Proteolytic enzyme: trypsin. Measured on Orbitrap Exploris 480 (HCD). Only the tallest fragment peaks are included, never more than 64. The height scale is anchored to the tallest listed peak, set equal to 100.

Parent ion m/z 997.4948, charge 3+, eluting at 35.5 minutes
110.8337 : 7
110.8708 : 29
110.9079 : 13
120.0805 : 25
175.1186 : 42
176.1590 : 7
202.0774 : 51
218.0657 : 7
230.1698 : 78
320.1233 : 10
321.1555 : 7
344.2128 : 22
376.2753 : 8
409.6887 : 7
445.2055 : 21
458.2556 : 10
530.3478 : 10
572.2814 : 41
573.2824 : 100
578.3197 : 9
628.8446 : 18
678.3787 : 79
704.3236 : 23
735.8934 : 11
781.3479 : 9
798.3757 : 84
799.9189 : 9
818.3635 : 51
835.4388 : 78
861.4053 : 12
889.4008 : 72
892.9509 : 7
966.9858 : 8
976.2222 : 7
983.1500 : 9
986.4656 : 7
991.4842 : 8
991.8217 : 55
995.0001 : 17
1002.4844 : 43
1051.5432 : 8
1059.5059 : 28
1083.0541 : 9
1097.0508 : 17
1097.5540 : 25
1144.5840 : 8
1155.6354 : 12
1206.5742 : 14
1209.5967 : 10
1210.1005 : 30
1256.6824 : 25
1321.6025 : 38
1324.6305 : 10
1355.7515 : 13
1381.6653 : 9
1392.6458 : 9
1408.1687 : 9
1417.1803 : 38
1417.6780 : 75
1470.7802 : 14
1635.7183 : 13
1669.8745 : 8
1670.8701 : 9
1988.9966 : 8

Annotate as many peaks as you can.
120.08 Imm-F
175.12 y1+
230.17 whole tag
320.12 int. GFD
321.16 y2-NH3+
344.21 b1+
458.26 b2+
572.28 y4+
573.28 b3+
578.32 y7++
628.84 y8++
678.38 y9++
704.32 b4+
735.89 y10++
781.35 y6-NH3+
798.38 y6+
799.92 y11++
818.36 b5+
835.44 y12++
861.41 a6+
889.40 b6+
892.95 y13++
991.48 parent-H2O+++
991.82 parent-NH3+++
995.00 y15++
1002.48 b7+
1051.54 y16++
1059.51 b8+
1097.05 b16++
1097.55 b16++ isotope
1155.64 y7+
1206.57 b9+
1209.60 y19++
1210.10 b18++
1256.68 y8+
1321.60 b10+
1355.75 y9+
1392.65 b11+
1470.78 y10+
1635.72 b13+
1669.87 y12+
1670.87 y12+ isotope
1989.00 y15+

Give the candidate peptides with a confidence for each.
[TMT6plex]-NNDMNALGFDAQDVTK[TMT6plex]PESFYR
How sure: confident, 99%
Other contenders: none close